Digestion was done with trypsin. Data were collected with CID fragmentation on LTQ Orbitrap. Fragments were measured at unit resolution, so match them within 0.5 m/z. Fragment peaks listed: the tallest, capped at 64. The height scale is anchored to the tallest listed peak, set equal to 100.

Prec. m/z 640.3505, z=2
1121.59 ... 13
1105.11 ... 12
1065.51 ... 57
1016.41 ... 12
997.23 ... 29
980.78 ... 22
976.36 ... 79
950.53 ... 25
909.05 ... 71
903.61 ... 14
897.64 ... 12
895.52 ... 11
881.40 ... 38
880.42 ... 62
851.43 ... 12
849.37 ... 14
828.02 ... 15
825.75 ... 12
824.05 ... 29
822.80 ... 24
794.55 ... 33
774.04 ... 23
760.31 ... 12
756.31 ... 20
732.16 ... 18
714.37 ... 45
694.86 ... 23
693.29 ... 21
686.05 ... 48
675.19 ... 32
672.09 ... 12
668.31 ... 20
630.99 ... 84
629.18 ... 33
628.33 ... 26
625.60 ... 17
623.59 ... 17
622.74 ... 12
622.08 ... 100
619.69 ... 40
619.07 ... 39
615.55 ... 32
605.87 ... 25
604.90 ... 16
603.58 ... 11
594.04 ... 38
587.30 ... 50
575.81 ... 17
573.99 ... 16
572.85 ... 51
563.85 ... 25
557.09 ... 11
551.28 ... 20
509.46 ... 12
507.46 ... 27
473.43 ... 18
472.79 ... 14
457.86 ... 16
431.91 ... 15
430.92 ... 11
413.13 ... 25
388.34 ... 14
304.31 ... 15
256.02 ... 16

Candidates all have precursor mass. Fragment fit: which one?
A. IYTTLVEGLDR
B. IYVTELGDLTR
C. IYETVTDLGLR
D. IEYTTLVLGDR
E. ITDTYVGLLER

E, ITDTYVGLLER. b and y ions matched: 1 for A, 2 for B, 6 for C, 3 for D and 11 for E.

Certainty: 0.99
Fragment annotation: 304.31 y2+ +ER, 587.30 y5+ +GLL, 686.05 y6+ +V, 849.37 y7+ +Y, 950.53 y8+ +T, 1065.51 y9+ +D, 430.92 b4+, 594.04 b5+ +Y, 693.29 b6+ +V, 976.36 b9+ +GLL, 668.31 y6-H2O+, 413.13 b4-H2O+, 675.19 b6-H2O+, 630.99 prec-H2O++